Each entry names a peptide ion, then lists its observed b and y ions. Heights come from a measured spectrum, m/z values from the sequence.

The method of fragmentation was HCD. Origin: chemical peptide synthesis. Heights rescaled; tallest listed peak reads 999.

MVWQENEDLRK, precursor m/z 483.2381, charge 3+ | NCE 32
147.113;139 [y1+]
208.653;54 [y3++]
231.116;337 [b2+]
266.166;19 [y4++]
303.214;101 [y2+]
387.709;48 [y6++]
416.298;635 [y3+]
417.195;23 [b3+]
452.230;85 [y7++]
516.259;256 [y8++]
531.325;261 [y4+]
545.254;23 [b4+]
609.299;721 [y9++]
658.833;186 [y10++]
660.367;146 [y5+]
774.410;426 [y6+]
903.453;999 [y7+]
1031.512;432 [y8+]

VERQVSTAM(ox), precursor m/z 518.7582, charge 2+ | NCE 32
166.053;999 [y1+]
229.118;24 [b2+]
237.090;362 [y2+]
306.677;11 [b5++]
338.138;47 [y3+]
350.193;14 [b6++]
385.219;67 [b3+]
400.717;12 [b7++]
425.170;38 [y4+]
436.235;8 [b8++]
513.278;101 [b4+]
612.346;292 [b5+]
699.378;169 [b6+]
800.426;284 [b7+]
808.398;48 [y7+]
871.463;448 [b8+]
937.441;29 [y8+]

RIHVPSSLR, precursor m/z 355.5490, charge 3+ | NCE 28
175.119;54 [y1+]
204.129;173 [b3++]
253.664;25 [b4++]
270.192;41 [b2+]
280.164;454 [y5++]
288.203;12 [y2+]
302.190;3 [b5++]
329.698;6 [y6++]
345.706;2 [b6++]
375.235;85 [y3+]
407.251;976 [b3+]
462.267;351 [y4+]
506.320;194 [b4+]
559.320;999 [y5+]
658.388;18 [y6+]
795.447;2 [y7+]

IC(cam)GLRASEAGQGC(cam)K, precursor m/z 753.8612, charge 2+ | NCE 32
147.113;562 [y1+]
274.122;168 [b2+]
307.143;671 [y2+]
331.143;127 [b3+]
364.165;999 [y3+]
549.245;248 [y5+]
600.793;121 [b12++]
620.282;360 [y6+]
671.366;113 [b6+]
697.319;722 [y13++]
887.440;733 [b8+]
907.394;130 [y9+]
958.477;375 [b9+]
1015.499;460 [b10+]
1143.557;710 [b11+]
1200.579;617 [b12+]
1233.600;331 [y12+]
1360.610;204 [b13+]

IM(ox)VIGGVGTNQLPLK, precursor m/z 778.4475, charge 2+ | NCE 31
147.113;121 [y1+]
261.127;999 [b2+]
357.250;393 [y3+]
360.195;776 [b3+]
470.334;36 [y4+]
473.279;27 [b4+]
712.435;31 [y6+]
813.483;36 [y7+]
870.504;320 [y8+]
969.573;83 [y9+]
1026.594;210 [y10+]
1083.616;819 [y11+]
1086.561;26 [b11+]
1196.700;381 [y12+]
1295.768;369 [y13+]

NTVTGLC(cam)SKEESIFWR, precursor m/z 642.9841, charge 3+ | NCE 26
175.119;16 [y1+]
216.098;189 [b2+]
315.166;54 [b3+]
361.198;20 [y2+]
416.214;26 [b4+]
508.267;64 [y3+]
547.785;8 [y8++]
586.320;3 [b6+]
591.301;13 [y9++]
610.285;3 [b11++]
621.351;19 [y4+]
653.801;3 [b12++]
671.316;91 [y10++]
708.383;59 [y5+]
727.858;50 [y11++]
746.350;76 [b7+]
756.369;304 [y12++]
806.893;999 [y13++]
837.425;35 [y6+]
856.427;656 [y14++]
906.951;46 [y15++]
966.468;41 [y7+]
1094.563;12 [y8+]
1181.595;17 [y9+]
1341.626;7 [y10+]

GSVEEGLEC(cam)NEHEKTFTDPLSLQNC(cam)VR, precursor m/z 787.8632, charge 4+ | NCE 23
145.061;29 [b2+]
175.119;156 [y1+]
244.129;73 [b3+]
274.187;68 [y2+]
274.634;20 [y4++]
338.663;159 [y5++]
373.172;136 [b4+]
395.205;268 [y6++]
434.218;149 [y3+]
438.721;301 [y7++]
502.214;116 [b5+]
543.790;496 [y9++]
548.261;777 [y4+]
559.236;29 [b6+]
601.303;49 [y10++]
672.320;34 [b7+]
676.320;956 [y5+]
688.293;131 [b18+++]
720.644;145 [b19+++]
758.339;219 [b20+++]
783.363;474 [y19+++]
789.404;410 [y6+]
801.362;56 [b8+]
825.044;59 [b22+++]
826.378;55 [y20+++]
867.731;100 [b23+++]
876.436;999 [y7+]
883.079;227 [y22+++]
926.094;147 [y23+++]
969.108;382 [y24+++]
989.520;56 [y8+]
1031.937;274 [b18++]
1080.463;101 [b19++]
1086.572;247 [y9+]
1137.005;163 [b20++]
1180.521;171 [b21++]
1237.063;48 [b22++]

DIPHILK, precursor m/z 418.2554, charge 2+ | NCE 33
147.113;186 [y1+]
229.118;107 [b2+]
255.674;46 [y4++]
260.197;65 [y2+]
304.200;547 [y5++]
373.281;219 [y3+]
463.230;37 [b4+]
510.340;189 [y4+]
607.393;999 [y5+]

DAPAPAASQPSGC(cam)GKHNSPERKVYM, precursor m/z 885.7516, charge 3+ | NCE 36
150.058;85 [y1+]
187.071;169 [b2+]
284.124;845 [b3+]
313.122;49 [y2+]
355.161;195 [b4+]
540.285;51 [y4+]
630.811;65 [y10++]
696.386;129 [y5+]
831.896;94 [y14++]
875.412;144 [y15++]
906.432;43 [b10+]
922.482;162 [y7+]
923.938;999 [y16++]
993.464;51 [b11+]
1009.514;147 [y8+]
1031.483;195 [y18++]
1067.002;235 [y19++]
1102.520;165 [y20++]
1123.556;149 [y9+]
1151.047;485 [y21++]
1186.565;77 [y22++]
1260.615;151 [y10+]

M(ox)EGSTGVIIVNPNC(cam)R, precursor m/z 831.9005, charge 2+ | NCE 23
277.085;154 [b2+]
334.107;144 [b3+]
421.139;77 [b4+]
522.186;64 [b5+]
546.245;621 [y4+]
660.288;999 [y5+]
678.276;279 [b7+]
759.357;485 [y6+]
791.360;322 [b8+]
872.441;841 [y7+]
904.444;183 [b9+]
985.525;919 [y8+]
1003.513;218 [b10+]
1084.593;148 [y9+]
1117.556;166 [b11+]
1141.615;322 [y10+]
1242.662;209 [y11+]
1386.716;58 [y13+]

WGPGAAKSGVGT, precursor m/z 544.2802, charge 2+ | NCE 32
120.066;64 [y1+]
177.087;86 [y2+]
244.108;87 [b2+]
276.155;6 [y3+]
333.177;3 [y4+]
341.161;23 [b3+]
398.182;16 [b4+]
420.209;17 [y5+]
422.730;999 [y10++]
451.241;42 [y11++]
469.219;36 [b5+]
484.751;3 [b11++]
540.257;22 [b6+]
548.304;77 [y6+]
619.341;165 [y7+]
690.378;104 [y8+]
747.400;264 [y9+]
812.405;21 [b9+]
844.452;213 [y10+]
901.474;272 [y11+]
911.473;44 [b10+]
968.495;11 [b11+]